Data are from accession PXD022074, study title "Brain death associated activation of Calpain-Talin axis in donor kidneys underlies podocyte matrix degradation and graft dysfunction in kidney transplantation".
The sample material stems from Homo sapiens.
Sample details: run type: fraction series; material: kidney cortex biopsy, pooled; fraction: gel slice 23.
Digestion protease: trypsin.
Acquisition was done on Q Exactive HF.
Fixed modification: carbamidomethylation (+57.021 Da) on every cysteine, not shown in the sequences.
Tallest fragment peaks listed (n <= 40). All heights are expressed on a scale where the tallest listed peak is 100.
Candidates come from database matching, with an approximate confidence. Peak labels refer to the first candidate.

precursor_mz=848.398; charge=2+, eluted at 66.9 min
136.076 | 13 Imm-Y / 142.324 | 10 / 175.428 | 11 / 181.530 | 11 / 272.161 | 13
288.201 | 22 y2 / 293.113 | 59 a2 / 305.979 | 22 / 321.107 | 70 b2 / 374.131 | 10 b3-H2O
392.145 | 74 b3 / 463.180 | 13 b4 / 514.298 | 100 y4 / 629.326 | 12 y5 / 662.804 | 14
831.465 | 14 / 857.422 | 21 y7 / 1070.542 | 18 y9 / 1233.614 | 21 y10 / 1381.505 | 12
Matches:
1) (ac)-DYAAYNVLDDPELR: strong, 85%
Mods: acetylation on the N-terminus; Chemical formula: C75H110N18O27; Monoisotopic mass: 1694.7788 Da; Matched intensity: 80%; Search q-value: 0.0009; Organism: Homo sapiens; Observed mass: 1694.781 Da